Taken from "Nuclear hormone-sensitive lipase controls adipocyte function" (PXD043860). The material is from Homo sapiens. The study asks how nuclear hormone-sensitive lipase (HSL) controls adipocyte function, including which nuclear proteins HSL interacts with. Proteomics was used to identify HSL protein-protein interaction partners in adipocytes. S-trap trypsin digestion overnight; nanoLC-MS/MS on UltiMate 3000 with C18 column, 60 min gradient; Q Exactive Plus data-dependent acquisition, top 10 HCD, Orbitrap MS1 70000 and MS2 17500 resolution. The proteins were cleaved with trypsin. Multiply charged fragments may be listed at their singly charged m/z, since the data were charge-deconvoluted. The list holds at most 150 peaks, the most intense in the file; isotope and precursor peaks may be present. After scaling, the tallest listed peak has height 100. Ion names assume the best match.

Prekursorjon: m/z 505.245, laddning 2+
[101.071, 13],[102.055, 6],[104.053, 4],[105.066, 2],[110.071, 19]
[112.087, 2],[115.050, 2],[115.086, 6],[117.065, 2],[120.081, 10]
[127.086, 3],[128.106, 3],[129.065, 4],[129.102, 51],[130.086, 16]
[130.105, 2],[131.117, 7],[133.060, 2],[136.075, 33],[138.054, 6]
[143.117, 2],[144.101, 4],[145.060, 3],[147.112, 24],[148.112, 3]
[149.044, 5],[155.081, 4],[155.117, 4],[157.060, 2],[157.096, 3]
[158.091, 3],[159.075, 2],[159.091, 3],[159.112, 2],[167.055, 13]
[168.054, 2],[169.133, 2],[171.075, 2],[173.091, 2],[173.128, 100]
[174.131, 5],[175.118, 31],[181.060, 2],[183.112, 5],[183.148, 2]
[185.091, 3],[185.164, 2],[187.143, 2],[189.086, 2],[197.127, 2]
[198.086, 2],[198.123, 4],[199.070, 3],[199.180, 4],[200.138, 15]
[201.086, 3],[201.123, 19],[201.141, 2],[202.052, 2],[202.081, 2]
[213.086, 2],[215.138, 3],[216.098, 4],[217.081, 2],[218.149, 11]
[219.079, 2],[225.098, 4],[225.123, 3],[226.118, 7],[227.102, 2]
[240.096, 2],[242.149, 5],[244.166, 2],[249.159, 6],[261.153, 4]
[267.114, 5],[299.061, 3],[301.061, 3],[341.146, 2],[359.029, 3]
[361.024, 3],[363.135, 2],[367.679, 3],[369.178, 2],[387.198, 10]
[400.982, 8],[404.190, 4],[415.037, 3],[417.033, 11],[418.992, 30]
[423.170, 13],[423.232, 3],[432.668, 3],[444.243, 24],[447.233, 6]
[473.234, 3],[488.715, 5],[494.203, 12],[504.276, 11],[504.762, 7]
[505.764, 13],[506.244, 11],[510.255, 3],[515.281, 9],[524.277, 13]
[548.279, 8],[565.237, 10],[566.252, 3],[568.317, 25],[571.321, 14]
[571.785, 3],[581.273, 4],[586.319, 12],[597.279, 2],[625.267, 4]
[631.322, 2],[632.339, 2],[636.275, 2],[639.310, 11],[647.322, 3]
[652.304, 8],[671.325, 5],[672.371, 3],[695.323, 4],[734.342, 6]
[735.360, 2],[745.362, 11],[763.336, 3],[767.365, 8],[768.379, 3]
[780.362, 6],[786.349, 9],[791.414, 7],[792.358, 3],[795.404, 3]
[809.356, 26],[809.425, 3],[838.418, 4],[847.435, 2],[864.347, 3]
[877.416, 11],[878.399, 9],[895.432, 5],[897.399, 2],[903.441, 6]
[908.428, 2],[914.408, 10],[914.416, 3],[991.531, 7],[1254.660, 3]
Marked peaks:
y1	147.11
y2	261.15
y3	447.23
y4	548.28
y6	809.36
y7	908.43
b2	201.12
y1-H2O	129.10
y1-NH3	130.09
y6-CH4SO	745.36
b2-H2O	183.11
a2	173.13
M immonium	104.05
W immonium	159.09
y1-H2O 13C	130.11
a2 13C	174.13
Peptide candidates:
#1 TVNM[Oxidation]TWNK (0.90)
Mods: oxidation on M4 | Theoretical neutral mass: 1008.4699 Da | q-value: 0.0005 | Source protein: Utrophin (UTRN, P46939) | Position in protein: 2166-2173 | Organism: Homo sapiens | Order not fixed by the main ion series: N3-M4